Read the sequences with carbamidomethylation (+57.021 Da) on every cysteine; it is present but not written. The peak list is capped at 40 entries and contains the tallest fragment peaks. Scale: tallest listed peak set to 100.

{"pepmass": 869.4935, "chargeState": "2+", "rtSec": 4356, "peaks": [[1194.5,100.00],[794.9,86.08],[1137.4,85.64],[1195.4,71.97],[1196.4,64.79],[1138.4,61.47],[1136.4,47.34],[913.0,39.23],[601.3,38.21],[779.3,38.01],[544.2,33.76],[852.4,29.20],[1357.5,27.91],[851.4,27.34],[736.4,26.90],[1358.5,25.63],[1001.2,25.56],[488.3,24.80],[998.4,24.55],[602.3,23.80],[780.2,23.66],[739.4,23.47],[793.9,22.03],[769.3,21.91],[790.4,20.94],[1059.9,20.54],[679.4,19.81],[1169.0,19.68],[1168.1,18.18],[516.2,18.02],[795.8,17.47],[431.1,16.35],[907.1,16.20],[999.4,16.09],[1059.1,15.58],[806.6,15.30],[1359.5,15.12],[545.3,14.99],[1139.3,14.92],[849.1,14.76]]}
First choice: IPAVYPVGPILELDNK
Match confidence: 60%
Fragment matches: 516.2 a5, 544.2 b5, 545.3 b5 M+1, 679.4 y12^2, 769.3 a8, 779.3 b8-18, 780.2 b8-18 M+1, 998.4 y9, 999.4 y9 M+1, 1194.5 y11, 1195.4 y11 M+1, 1357.5 y12, 1358.5 y12 M+1

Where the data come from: Digestion was done with trypsin. Ion dissociation was performed by CID. Low-resolution MS/MS; allow 0.5 m/z on fragment masses.